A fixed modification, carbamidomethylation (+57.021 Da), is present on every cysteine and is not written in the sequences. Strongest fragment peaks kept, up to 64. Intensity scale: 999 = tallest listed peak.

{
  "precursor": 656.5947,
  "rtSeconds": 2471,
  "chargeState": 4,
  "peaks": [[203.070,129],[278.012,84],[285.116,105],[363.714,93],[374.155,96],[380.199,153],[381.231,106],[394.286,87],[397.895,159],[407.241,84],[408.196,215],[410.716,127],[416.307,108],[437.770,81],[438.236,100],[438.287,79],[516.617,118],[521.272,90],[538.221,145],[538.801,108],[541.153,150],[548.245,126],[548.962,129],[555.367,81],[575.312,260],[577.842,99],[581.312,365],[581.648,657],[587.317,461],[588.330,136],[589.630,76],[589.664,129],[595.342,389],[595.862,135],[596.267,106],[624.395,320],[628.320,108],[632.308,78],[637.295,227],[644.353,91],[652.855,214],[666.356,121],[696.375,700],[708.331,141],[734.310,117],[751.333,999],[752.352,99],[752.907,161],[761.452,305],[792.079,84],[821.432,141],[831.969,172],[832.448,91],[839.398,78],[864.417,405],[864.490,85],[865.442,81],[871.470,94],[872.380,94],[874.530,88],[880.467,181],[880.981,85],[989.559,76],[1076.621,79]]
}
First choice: [Carbamyl]-AVGHLDDLPGTLSDLSDLHAHKLR
Estimated confidence: likely, 70%
Measured neutral mass: 2622.350 Da
Marked peaks:
381.231: y6²⁺
407.241: VGHL internal
408.196: b4
437.770: y7²⁺
538.801: y9²⁺
587.317: y16³⁺
595.342: y10²⁺
624.395: y5
652.855: y11²⁺
696.375: y12²⁺
751.333: b7
752.907: y13²⁺
761.452: y6
864.417: b8
871.470: y16-H2O²⁺
874.530: y7
880.467: y16²⁺
989.559: y8

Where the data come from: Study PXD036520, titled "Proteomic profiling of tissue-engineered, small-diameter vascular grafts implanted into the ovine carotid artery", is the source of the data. Species sampled: Ovis aries. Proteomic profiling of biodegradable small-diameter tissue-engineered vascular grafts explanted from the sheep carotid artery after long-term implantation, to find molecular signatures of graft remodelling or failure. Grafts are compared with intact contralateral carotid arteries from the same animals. For digestion, trypsin was used. The instrument in this experiment was timsTOF Pro.